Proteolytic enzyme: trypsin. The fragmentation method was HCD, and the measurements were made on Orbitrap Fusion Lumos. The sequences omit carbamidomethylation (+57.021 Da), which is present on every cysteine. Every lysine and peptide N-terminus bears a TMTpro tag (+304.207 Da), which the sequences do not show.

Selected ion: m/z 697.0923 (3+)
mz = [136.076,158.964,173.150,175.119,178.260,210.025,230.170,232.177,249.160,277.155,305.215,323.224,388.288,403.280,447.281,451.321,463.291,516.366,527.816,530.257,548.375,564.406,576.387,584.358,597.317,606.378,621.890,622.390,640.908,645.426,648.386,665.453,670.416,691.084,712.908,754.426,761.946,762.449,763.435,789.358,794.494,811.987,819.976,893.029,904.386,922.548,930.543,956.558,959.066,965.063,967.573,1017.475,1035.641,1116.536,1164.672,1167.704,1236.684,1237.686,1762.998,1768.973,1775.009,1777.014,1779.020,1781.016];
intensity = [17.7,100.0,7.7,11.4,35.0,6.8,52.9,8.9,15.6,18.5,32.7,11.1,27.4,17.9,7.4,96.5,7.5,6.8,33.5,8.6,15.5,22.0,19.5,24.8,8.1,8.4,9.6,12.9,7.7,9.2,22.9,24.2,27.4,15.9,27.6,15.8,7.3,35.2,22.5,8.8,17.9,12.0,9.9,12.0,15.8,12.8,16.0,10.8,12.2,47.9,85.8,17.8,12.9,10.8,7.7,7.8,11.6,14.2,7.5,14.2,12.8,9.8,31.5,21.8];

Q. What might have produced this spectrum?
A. GKMELQETIK
Posterior probability: 99%
Other candidates: none in contention

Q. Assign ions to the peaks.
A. 305.215: whole tag | 451.321: y1 | 463.291: b3++ | 527.816: b4++ | 564.406: y2 | 584.358: b5++ | 648.386: b6++ | 665.453: y3 | 691.084: precursor-H2O+++ | 712.908: b7++ | 754.426: b8-H2O++ | 763.435: b8++ | 794.494: y4 | 819.976: b9++ | 922.548: y5 | 1035.641: y6 | 1164.672: y7 | 1167.704: b5

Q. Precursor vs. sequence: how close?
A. Referenced to the computed m/z of 697.0884, the error is +5.6 ppm.

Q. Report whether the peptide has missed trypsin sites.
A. The missed-cleavage count is 1, with no cut after K2.

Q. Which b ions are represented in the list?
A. b3, b4, b5, b6, b7, b8 and b9.

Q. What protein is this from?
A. NADH dehydrogenase [ubiquinone] 1 alpha subcomplex subunit 6 (Ndufa6, Q9CQZ5), residues 89 to 98.